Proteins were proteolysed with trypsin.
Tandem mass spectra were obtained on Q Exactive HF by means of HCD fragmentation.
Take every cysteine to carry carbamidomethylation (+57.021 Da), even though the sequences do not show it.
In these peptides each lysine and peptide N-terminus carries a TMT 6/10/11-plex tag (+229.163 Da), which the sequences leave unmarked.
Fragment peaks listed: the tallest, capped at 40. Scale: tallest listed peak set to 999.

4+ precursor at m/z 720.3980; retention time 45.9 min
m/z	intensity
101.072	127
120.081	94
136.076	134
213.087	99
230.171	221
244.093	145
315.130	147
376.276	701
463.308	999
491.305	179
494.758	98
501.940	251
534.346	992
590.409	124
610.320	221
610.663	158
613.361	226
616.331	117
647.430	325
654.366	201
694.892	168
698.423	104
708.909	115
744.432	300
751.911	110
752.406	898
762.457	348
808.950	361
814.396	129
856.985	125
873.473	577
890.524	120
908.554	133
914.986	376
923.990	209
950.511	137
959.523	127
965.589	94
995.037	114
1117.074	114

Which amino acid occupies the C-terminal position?
K, that is, lysine.

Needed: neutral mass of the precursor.
(m/z − 1.00728) × 4 = 2877.563 Da.

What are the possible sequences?
KHELMQYDLETAAQDLASK [99%]

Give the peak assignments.
  101.072 imm Q
  136.076 imm Y
  230.171 whole tag
  244.093 internal QD
  315.130 internal AQD
  376.276 y1
  463.308 y2
  501.940 b8^3
  534.346 y3
  613.361 b6^2
  616.331 b11^3
  647.430 y4
  694.892 b7^2
  752.406 b8^2
  762.457 y5
  808.950 b9^2
  873.473 b10^2
  890.524 y6
  914.986 b11-18^2
  923.990 b11^2
  950.511 b12-18^2
  995.037 b13^2

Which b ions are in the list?
b6, b7, b8, b9, b10, b11 and b13.

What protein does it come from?
Sorting nexin-4 (Snx4, A0A8I6AAD8), residues 320 to 338; number of other genes with the same peptide: 1.

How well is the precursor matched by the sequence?
The calculated m/z is 720.3951, so the error is +4.0 ppm.

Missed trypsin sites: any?
After K1; 1 in total.